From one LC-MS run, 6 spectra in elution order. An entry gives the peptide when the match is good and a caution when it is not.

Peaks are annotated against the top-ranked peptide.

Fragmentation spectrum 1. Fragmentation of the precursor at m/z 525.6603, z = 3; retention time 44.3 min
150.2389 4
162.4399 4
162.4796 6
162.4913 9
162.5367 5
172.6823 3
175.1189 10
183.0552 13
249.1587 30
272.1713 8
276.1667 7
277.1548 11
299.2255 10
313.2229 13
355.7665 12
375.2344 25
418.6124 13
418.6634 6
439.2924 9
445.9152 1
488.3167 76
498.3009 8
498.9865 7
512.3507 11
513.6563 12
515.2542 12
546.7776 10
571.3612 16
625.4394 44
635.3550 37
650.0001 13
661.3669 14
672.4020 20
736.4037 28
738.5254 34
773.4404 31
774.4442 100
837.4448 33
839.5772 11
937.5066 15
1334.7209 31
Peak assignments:
175.1189	y(1) +R
276.1667	y(2) +T
375.2344	y(3) +V
488.3167	y(4) +L
635.3550	y(5) +M(ox)
736.4037	y(6) +T
837.4448	y(7) +T
512.3507	b(5)
625.4394	b(6) +I
313.2229	b(6)++
738.5254	b(7) +L
839.5772	b(8) +T
672.4020	y(6)-CH4SO
Best hit: K(me)LKGAILTTM(ox)LVTR - about even, 45%; or KLK(me)GAILTTM(ox)LVTR - about even, 45%
Precursor neutral mass: 1573.959 Da

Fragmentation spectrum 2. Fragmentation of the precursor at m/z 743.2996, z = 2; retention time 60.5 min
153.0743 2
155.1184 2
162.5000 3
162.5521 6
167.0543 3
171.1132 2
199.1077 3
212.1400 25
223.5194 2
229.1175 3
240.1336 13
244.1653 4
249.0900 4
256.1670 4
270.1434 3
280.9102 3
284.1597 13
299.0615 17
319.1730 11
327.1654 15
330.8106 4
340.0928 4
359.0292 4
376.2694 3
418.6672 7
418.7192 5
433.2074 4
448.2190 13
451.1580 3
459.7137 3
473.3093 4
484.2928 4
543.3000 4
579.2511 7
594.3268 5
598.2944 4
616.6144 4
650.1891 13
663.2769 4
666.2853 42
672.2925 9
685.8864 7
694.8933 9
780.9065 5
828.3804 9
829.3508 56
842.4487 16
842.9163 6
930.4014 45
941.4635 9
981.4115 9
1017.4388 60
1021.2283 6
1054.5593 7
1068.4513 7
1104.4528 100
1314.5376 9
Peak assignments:
319.1730	y(3) +GSR
448.2190	y(4) +E
579.2511	y(5) +M
666.2853	y(6) +S
829.3508	y(7) +Y
930.4014	y(8) +T
1017.4388	y(9) +S
1104.4528	y(10) +S
284.1597	b(3)-H3PO4
451.1580	b(4)-H2O
Best hit: TS(ph)LSSTYSMEGSR - about even, 60%; or T(ph)SLSSTYSMEGSR - about even, 40%
Precursor neutral mass: 1484.585 Da

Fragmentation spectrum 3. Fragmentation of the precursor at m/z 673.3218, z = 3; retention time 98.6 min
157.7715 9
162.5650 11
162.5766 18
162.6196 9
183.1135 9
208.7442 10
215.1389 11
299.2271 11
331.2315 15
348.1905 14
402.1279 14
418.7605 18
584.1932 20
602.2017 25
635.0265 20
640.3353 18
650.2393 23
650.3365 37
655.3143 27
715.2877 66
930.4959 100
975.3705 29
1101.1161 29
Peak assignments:
331.2315	y(3) +ALK
930.4959	y(8)
402.1279	b(5)
602.2017	b(7) +AE
715.2877	b(8) +I
975.3705	b(10) +ME
584.1932	b(7)-H2O
Best hit: N(deam)GGGDAEIMELNQQQTALK - highly likely, 85%
PTMs: deamidation on N1
Molecular formula: C82H136N24O33S
Precursor neutral mass: 2016.944 Da

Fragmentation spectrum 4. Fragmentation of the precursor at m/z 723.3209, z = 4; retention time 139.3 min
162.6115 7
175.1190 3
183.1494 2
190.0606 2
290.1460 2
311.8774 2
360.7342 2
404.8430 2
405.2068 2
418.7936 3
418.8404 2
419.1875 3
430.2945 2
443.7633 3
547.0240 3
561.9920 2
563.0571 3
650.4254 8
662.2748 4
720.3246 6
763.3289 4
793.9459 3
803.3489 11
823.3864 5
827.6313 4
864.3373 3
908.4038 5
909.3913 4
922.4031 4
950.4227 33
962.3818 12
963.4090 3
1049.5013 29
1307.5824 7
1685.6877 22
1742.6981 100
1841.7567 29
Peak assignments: no ion series assigned
Best hit: unassigned
Precursor neutral mass: 2889.254 Da

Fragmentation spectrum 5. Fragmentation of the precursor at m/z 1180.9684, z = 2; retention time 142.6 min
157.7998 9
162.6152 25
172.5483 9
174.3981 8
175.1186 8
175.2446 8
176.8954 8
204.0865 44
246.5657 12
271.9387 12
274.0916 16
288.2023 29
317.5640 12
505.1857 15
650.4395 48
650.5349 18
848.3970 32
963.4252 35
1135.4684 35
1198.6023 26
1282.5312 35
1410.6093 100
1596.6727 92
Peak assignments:
175.1186	y(1) +R
288.2023	y(2) +I
848.3970	y(7)
963.4252	y(8) +N(deam)
1135.4684	y(10) +GD
1282.5312	y(11) +F
1410.6093	y(13) +GA
1596.6727	y(14) +W
505.1857	b(4)
Best hit: MC(cam)VNMEWGAFGDN(deam)GC(cam)LDDIR - highly likely, 90%
PTMs: carbamidomethylation on C2, deamidation on N13 and carbamidomethylation on C15
Molecular formula: C97H145N27O34S4
Precursor neutral mass: 2359.922 Da

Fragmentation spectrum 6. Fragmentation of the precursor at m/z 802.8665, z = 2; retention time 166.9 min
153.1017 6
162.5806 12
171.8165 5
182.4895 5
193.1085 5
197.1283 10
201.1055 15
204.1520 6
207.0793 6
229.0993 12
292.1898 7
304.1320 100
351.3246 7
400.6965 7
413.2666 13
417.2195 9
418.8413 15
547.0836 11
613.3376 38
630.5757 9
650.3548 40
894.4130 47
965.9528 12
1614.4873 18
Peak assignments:
207.0793	y(2) +MG
304.1320	y(3) +P
417.2195	y(4) +L
613.3376	y(6) +PV
894.4130	b(9)-H3PO4
197.1283	int(VP)
201.1055	int(PM-CO)
229.0993	int(PM)
Best hit: EAS(ph)PIDEAVPVLPMG - highly likely, 90%
PTMs: phosphorylation on S3
Molecular formula: C67H110N15O26PS
Precursor neutral mass: 1603.718 Da
Peptide ends: one end was not made by the enzyme

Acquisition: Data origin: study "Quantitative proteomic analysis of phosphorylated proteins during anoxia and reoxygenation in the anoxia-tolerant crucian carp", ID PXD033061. This one is from Carassius carassius. Recorded for this sample: material: brain; extract: phosphopeptides (TiO2 enrichment). Peptides were produced with trypsin as the protease. Spectra from Q Exactive.